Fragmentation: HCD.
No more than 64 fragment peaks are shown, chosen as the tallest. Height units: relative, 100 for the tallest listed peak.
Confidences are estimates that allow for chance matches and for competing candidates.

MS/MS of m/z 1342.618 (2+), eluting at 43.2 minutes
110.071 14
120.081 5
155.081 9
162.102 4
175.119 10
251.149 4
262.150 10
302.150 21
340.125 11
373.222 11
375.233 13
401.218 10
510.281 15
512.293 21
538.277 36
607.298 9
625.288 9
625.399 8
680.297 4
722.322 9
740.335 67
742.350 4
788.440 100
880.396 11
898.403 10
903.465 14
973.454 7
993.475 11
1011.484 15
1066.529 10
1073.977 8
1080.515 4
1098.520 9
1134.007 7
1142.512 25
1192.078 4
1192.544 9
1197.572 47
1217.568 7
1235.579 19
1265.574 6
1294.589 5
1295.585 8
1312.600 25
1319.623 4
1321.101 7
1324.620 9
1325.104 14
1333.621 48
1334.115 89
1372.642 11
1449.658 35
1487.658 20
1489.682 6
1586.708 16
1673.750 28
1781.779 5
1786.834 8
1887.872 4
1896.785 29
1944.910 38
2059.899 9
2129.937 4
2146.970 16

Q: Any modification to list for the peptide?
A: Nope.

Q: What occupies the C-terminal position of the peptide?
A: Arginine, written R.

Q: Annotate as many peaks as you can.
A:
- imm(H), 110.071
- imm(F), 120.081
- b2, 155.081
- y1, 175.119
- internal-LH, 251.149
- y2, 262.150
- b3, 302.150
- internal-HSD, 340.125
- a4, 373.222
- y3, 375.233
- b4, 401.218
- a5, 510.281
- y4, 512.293
- b5, 538.277
- b6-H2O, 607.298
- b7-H2O, 722.322
- b7, 740.335
- y6, 788.440
- b9-H2O, 880.396
- b9, 898.403
- y7, 903.465
- b10-H2O, 993.475
- b10, 1011.484
- y8, 1066.529
- y18 2+, 1073.977
- b11-H2O, 1080.515
- b11, 1098.520
- y19-NH3 2+, 1134.007
- y19 2+, 1142.512
- y9, 1197.572
- b12-H2O, 1217.568
- b12, 1235.579
- y21 2+, 1265.574
- y10-H2O, 1294.589
- y10-NH3, 1295.585
- y10, 1312.600
- p-H2O 2+, 1333.621
- p-NH3 2+, 1334.115
- b13, 1372.642
- y11, 1449.658
- b14, 1487.658
- y12, 1586.708
- y13, 1673.750
- b16, 1781.779
- y14, 1786.834
- y15, 1887.872
- b17, 1896.785
- y16, 1944.910
- y18-NH3, 2129.937
- y18, 2146.970

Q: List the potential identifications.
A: PGFVHSDGTISHHDMYDYLHLSR
Confidence: firm